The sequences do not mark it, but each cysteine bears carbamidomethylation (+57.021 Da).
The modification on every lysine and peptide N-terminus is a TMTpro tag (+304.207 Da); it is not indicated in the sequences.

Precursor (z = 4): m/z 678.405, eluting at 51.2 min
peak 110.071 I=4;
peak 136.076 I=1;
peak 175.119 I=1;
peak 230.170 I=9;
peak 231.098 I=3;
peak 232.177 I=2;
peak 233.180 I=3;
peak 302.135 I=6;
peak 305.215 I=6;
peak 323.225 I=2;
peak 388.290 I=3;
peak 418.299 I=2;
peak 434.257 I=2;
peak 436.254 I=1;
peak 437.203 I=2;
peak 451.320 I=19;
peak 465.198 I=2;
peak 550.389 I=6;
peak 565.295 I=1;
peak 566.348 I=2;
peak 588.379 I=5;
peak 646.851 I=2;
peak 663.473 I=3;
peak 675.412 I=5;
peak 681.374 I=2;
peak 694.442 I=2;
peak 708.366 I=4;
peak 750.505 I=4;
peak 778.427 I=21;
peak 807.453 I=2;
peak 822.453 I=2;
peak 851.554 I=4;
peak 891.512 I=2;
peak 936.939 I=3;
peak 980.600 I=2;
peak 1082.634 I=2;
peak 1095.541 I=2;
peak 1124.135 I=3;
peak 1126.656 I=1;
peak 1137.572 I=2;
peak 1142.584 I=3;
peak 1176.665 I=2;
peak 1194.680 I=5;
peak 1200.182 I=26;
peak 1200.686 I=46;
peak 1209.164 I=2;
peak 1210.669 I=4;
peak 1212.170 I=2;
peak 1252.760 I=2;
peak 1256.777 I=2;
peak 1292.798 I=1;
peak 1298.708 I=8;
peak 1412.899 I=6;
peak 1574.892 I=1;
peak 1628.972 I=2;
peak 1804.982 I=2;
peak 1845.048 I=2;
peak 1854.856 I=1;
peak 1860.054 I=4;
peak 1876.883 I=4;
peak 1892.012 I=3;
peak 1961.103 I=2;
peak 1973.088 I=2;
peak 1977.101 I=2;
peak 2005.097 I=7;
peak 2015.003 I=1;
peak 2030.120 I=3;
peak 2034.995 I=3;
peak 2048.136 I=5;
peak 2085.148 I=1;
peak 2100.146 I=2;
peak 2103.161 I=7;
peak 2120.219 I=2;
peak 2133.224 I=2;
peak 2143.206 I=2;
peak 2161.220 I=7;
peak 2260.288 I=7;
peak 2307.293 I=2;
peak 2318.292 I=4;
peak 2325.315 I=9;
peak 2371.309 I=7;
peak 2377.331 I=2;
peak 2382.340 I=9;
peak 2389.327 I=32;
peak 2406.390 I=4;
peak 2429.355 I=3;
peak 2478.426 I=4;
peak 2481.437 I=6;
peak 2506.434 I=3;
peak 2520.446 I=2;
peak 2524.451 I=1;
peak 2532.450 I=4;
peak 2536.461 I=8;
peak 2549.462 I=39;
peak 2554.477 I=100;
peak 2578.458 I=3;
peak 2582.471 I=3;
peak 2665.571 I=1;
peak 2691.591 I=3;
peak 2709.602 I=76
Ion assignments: 451.32 y1 | 550.39 y2 | 663.47 y3 | 750.51 y4 | 851.55 y5 | 980.60 y6 | 1412.90 y7 | 1628.97 y9 | 1845.05 y11 | 434.26 b1 | 1082.63 b4 | 1298.71 b6 | 1860.05 b8 | 1961.10 b9 | 2048.14 b10 | 2161.22 b11 | 2260.29 b12 | 2030.12 b10-H2O | 2143.21 b11-H2O | 2133.22 a11 | 305.22 tag ion
Possible peptides:
#1 EKSETDKETSLVK 90%
Molecular formula: C94[13C]28H208N20[15N]8O38
Theoretical neutral mass: 2709.5907 Da
Explained intensity: 15%
Neutral mass: 2709.591 Da
Residues whose order the peaks leave open: S3-E4, T5-D6

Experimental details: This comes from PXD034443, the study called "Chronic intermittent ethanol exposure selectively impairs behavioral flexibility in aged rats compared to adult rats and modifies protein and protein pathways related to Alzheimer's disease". Biological source: Rattus norvegicus. Conditions of this sample: material: hippocampus; time: young adult (8 weeks old at start); tmt mix: ethanol gavage and water gavage rats; fraction: 4. The digestion used trypsin. Data were collected on Q Exactive HF.